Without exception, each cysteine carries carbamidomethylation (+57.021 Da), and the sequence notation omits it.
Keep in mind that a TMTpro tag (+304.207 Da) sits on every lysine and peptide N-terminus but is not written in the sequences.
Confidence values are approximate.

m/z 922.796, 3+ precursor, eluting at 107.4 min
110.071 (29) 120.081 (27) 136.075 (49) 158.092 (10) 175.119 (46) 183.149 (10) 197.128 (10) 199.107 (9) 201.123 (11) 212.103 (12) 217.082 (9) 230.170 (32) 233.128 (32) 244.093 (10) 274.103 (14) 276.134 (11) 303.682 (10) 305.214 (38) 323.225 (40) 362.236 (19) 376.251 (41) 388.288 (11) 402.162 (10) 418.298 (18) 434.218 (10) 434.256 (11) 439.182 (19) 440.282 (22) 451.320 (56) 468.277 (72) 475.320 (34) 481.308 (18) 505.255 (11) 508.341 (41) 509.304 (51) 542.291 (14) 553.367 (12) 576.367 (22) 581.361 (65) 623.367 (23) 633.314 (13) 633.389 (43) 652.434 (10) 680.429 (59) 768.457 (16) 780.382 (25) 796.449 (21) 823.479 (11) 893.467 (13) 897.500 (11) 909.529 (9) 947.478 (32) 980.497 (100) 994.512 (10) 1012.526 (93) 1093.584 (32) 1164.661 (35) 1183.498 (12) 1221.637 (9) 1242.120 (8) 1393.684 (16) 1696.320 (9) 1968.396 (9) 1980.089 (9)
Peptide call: AVTGYTDPYTGDQISLFQAMQR
Conf.: very high
Intensity explained: 45%
Protein match: Epiplakin (Eppk1, Q8R0W0)
Observed mass: 2765.366 Da
Order taken from the database: P8-T10, G11-D12, M20-Q21
Fragment assignments: {"120.081": "F immonium", "136.075": "Y immonium", "158.092": "y1-NH3+", "175.119": "y1+", "274.103": "int. TGD", "305.214": "tag ion", "376.251": "b1+", "402.162": "int. TGDQ", "434.218": "y3+", "475.320": "b2+", "505.255": "y4+", "576.367": "b3+", "633.314": "y5+", "633.389": "b4+", "768.457": "a5+", "780.382": "y6+", "796.449": "b5+", "893.467": "y7+", "897.500": "b6+", "980.497": "y8+", "994.512": "b7-H2O+", "1012.526": "b7+", "1093.584": "y9+", "1221.637": "y10+", "1393.684": "y12+"}

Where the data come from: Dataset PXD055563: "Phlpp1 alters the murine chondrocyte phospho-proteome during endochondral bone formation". Source organism: Mus musculus. Experimental condition: material: chondrocytes; extract: total protein (unenriched); fraction: 06. Digested with trypsin. What were the spectra measured on? Orbitrap Fusion Lumos.